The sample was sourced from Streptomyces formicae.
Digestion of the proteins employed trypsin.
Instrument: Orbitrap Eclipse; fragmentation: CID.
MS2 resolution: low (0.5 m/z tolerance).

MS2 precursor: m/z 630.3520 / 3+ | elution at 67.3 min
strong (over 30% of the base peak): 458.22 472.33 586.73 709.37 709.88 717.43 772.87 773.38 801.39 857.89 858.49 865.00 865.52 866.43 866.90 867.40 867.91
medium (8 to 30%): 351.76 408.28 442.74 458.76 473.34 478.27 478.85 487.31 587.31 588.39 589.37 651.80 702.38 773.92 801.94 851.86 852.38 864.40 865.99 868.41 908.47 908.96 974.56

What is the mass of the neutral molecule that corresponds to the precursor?
1888.034 Da, which is the difference m/z − 1.00728 multiplied by 3.

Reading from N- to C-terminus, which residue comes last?
R = arginine.

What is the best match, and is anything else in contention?
[TMTpro]-GLLEQEGRDDLALR
How sure: good, 85%
Also possible: [TMTpro]-ALLDQEGRDDLALR, speculative, 10%

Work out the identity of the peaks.
472.33 y4
587.31 y5 +D
702.38 y6 +D
351.76 y6^2
858.49 y7 +R
458.22 y8^2 +G
586.73 y10^2 +QE
717.43 b4
974.56 b6 +QE
709.37 b10^2
801.39 b12^2 +LA
857.89 b13^2 +L
651.80 b9^2 or y11^2
473.34 y4 M+1